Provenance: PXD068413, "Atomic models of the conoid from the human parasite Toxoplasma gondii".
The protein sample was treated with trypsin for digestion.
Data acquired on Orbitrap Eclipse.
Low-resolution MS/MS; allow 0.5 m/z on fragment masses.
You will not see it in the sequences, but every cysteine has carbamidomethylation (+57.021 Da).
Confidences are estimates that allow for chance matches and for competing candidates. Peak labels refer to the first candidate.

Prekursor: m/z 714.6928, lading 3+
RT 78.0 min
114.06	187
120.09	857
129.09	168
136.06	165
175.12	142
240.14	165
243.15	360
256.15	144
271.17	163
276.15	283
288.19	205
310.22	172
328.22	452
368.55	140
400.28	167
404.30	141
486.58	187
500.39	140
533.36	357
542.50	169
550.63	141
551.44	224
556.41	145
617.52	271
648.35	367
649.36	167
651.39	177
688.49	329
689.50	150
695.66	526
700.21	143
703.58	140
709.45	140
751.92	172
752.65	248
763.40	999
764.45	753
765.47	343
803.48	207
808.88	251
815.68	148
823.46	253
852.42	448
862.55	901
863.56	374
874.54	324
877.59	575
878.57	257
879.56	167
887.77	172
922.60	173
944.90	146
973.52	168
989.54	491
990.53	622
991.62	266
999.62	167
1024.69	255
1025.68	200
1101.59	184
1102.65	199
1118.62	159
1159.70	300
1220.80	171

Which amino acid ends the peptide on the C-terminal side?
It is arginine (R).

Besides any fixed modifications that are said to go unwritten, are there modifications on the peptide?
No, there is none to report.

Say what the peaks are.
mz,ion
763.40,y7
862.55,y8
120.09,imm F
990.53,y9
877.59,b7
863.56,y8 isotope
648.35,y6
533.36,y5
617.52,b5
991.62,y9 isotope
878.57,b7 isotope
1024.69,b8
1025.68,b8 isotope
1101.59,y10-NH3
973.52,y9-NH3
129.09,b2^2
649.36,y6 isotope
240.14,b2-NH3
1118.62,y10
175.12,y1
404.30,b3

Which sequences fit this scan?
KQFVNFLFQQVDDSEAAR - near certain, 99%

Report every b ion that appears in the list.
b2, b3, b5, b7 and b8.

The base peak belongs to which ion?
The peak at m/z 763.40 belongs to y7, i.e. the last 7 residues (DDSEAAR), charge 1+.

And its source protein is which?
Strictosidine synthase subfamily protein (TGME49_289580, S8F003), residues 27 to 44.

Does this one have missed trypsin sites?
Missed after K1; count 1.